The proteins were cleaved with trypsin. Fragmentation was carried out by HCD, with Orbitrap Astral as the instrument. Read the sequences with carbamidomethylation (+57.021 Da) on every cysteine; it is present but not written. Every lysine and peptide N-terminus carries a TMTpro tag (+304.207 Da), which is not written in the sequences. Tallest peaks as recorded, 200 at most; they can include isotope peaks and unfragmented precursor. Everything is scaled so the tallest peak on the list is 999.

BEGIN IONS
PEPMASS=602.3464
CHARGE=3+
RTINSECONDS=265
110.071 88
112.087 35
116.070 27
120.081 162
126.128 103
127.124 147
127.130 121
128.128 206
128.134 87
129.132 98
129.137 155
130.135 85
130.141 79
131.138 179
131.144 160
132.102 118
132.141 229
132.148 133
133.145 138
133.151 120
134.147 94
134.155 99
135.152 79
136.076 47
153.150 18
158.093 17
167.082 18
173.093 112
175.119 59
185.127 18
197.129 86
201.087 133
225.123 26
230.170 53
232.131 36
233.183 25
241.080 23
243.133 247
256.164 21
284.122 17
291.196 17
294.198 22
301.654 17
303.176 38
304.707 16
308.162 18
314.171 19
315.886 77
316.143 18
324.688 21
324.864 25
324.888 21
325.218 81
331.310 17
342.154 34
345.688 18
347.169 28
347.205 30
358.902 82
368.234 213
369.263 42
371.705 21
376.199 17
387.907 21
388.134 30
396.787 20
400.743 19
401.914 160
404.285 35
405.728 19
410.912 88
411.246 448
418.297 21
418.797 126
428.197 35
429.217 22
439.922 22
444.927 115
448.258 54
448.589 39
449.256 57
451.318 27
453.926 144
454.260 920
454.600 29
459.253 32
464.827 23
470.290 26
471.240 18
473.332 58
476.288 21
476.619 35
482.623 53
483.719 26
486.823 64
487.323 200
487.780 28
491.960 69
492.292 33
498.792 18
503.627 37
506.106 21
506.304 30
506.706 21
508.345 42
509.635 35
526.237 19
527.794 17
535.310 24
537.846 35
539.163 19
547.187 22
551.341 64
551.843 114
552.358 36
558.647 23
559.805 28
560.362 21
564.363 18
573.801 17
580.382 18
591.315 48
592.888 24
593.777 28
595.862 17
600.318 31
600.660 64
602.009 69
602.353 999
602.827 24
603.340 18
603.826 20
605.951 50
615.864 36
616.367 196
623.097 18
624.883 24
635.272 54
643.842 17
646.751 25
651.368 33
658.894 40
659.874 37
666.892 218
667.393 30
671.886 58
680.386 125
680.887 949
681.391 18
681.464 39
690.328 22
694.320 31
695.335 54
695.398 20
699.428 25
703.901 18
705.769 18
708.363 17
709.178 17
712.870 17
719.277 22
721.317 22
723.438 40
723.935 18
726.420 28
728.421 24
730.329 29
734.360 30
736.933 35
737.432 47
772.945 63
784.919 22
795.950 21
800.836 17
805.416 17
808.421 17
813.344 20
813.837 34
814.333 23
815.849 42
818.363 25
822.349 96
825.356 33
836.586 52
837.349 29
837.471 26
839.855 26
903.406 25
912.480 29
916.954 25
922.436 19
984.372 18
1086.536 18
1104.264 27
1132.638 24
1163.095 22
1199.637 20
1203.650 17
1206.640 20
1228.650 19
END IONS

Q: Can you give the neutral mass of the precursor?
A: Computed: 1804.017 Da. Method: (m/z − 1.00728) × 3.

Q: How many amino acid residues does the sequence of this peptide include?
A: 10 residues in total.

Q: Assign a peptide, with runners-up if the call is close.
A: KVHEEEIAEL
P(correct): 0.99

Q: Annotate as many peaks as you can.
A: 110.071 immonium H, 126.128 reporter, 127.124 reporter, 127.130 reporter, 128.128 reporter, 128.134 reporter, 129.132 reporter, 129.137 reporter, 130.135 reporter, 130.141 reporter, 131.138 reporter, 131.144 reporter, 132.141 reporter, 132.148 reporter, 133.145 reporter, 133.151 reporter, 134.147 reporter, 134.155 reporter, 135.152 reporter, 243.133 y2-H2O+, 314.171 y3-H2O+, 369.263 b1++, 388.134 int. EEE, 418.797 b2++, 487.323 b3++, 551.843 b4++, 616.367 b5++, 671.886 b6-H2O++, 680.887 b6++, 681.391 b6++ isotope, 728.421 b7-H2O++, 737.432 b7++, 772.945 b8++, 836.586 b2+, 837.471 b9++

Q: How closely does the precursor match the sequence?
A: By calculation the m/z is 602.3482, which means an error of -3.0 ppm.

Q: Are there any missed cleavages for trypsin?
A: 1: after K1.